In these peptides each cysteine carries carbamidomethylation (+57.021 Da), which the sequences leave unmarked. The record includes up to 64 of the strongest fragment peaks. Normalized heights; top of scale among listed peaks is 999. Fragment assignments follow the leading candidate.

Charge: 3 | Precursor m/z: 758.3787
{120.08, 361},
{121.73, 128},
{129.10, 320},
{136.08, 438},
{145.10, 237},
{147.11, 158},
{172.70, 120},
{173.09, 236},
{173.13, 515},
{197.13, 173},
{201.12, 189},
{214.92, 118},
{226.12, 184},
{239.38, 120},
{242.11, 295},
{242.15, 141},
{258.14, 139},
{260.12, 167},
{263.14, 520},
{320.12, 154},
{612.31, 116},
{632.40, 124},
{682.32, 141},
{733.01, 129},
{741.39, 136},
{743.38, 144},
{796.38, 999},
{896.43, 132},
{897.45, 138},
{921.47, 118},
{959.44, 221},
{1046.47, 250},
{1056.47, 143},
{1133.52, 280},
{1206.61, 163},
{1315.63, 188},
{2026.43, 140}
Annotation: y8 796.38, y5(2+) 263.14, LS-CO internal 173.13, immonium Y 136.08, immonium F 120.08, y1-H2O 129.10, y11 1133.52, y10 1046.47, y9 959.44, LS internal 201.12, y1 147.11, LQ internal 242.15, b7 741.39, y6 612.31
Best hit: VCSPLALSALQSSYPSSSGSFK
Confidence: fairly confident
Monoisotopic mass: 2272.1045 Da
Precursor mass error: +4.3 ppm
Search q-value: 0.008
Species: Olea europaea
Observed mass: 2272.114 Da

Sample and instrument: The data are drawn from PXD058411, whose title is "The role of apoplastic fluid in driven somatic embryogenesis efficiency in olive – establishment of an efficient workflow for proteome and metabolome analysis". Origin (species): Olea europaea subsp. europaea. Conditions of this sample: strain: cultivar Galega vulgar, embryogenic line; material: conditioned culture medium (secretome). Proteolysis was carried out with trypsin. Run on Orbitrap Exploris 240.